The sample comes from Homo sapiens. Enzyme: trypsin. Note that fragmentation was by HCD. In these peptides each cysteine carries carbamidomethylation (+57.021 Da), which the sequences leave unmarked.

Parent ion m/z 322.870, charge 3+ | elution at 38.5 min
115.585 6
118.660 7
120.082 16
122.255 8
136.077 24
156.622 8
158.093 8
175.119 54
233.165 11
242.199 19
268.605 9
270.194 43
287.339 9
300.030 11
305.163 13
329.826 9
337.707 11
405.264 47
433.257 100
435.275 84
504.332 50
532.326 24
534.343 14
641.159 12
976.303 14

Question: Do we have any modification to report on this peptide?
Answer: No, none.

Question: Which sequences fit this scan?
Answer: RLYVIFR
Confidence: fairly confident
Alternative assignments: none close

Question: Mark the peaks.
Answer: 120.082 is imm F | 136.077 is imm Y | 158.093 is y1-NH3 | 175.119 is y1 | 242.199 is a2 | 270.194 is b2 | 305.163 is y2-NH3 | 405.264 is a3 | 433.257 is b3 | 435.275 is y3 | 504.332 is a4 | 532.326 is b4 | 534.343 is y4

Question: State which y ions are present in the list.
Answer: y1, y3 and y4.